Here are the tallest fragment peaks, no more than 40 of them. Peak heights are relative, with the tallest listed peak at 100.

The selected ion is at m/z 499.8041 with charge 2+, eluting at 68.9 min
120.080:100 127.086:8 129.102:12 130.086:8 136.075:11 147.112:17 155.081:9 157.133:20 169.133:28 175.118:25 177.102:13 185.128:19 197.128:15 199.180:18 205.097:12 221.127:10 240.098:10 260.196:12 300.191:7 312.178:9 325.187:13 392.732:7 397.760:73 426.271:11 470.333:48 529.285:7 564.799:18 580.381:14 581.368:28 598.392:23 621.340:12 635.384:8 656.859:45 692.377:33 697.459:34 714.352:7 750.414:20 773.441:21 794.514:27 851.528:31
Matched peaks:
* 120.080 = imm(F)
* 127.086 = int GP-CO
* 129.102 = y1-H2O
* 130.086 = y1-NH3
* 147.112 = y1
* 155.081 = int GP
* 169.133 = int PV-CO
* 177.102 = a2
* 197.128 = int PV
* 205.097 = b2
* 260.196 = y2
* 325.187 = int PVQ
* 397.760 = y7²⁺
* 426.271 = y8²⁺
* 470.333 = y4
* 581.368 = y5-NH3
* 598.392 = y5
* 697.459 = y6
* 794.514 = y7
* 851.528 = y8
Rank 1: FGPVQPILK (prob. 0.99)
Mods: none; Theoretical neutral mass: 997.5961 Da; Error: -2.4 ppm; Bond coverage: 7 of 8; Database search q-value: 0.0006; From protein: Retinaldehyde dehydrogenase 3 (ALDH1A3, P47895); Protein's organism: Homo sapiens; Specificity: one end was not made by the enzyme

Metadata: Sample from Homo sapiens. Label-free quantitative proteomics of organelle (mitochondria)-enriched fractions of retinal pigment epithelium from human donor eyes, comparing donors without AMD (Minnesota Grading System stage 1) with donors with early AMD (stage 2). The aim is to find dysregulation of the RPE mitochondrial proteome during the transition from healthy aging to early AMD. Sample conditions: material: retinal pigment epithelium, organelle-enriched fraction; clinical group: early AMD (Minnesota Grading System stage 2). Protein cleavage by trypsin. Data were collected on Orbitrap Fusion Lumos.